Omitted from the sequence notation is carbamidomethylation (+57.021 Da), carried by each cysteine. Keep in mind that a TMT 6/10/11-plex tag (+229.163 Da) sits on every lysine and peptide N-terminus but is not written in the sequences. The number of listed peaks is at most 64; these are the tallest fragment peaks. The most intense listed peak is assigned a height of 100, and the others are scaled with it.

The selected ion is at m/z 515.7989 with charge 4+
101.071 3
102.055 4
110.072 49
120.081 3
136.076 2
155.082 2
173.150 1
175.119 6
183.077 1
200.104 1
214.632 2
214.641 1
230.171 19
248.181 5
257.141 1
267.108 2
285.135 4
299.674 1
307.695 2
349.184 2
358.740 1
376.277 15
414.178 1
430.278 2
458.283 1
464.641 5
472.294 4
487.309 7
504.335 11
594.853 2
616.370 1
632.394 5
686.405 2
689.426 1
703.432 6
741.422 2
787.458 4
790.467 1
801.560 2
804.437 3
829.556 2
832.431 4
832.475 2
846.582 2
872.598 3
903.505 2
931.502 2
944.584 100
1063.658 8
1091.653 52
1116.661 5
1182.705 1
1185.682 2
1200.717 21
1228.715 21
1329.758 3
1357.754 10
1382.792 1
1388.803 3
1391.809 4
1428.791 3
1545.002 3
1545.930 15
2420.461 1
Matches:
1. EKLDFHEAQQK | 0.99
Modified residues: only the fixed ones
Chemical formula: C84[13C]12H153N20[15N]3O26
Mass error: -0.3 ppm
Explained intensity: 78%
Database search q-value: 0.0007
From protein: Zinc finger protein 638 (ZNF638, Q14966)
Residues: 85-95
Peak annotations:
immonium Q 101.071
immonium E 102.055
immonium H 110.072
immonium F 120.081
int(AQ) 200.104
cleaved tag 230.171
int(FH-CO) 257.141
int(HE) 267.108
int(FH) 285.135
b2++ 358.740
y1+ 376.277
int(FHE) 414.178
y2-NH3+ 487.309
y2+ 504.335
y3+ 632.394
y4-NH3+ 686.405
y4+ 703.432
a3+ 801.560
b3+ 829.556
y5+ 832.475
b4+ 944.584
a5+ 1063.658
b5+ 1091.653
a6+ 1200.717
b6+ 1228.715
a7+ 1329.758
b7+ 1357.754
b8+ 1428.791

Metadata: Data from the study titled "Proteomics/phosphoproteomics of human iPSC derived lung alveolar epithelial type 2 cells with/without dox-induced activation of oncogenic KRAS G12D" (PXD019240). Organism: Homo sapiens. Recorded for this sample: strain: iPSC line with NKX2-1 GFP and SFTPC tdTomato reporters; material: iPSC-derived alveolar epithelial type 2 cells; genotype: doxycycline-inducible KRAS G12D in AAVS1; extract: whole proteome; tmt mix: doxycycline vs vehicle. The digesting enzyme was trypsin. MS instrument: Q Exactive HF-X. The peak lists were processed by MaxQuant, which moves fragments of known charge to their 1+ m/z.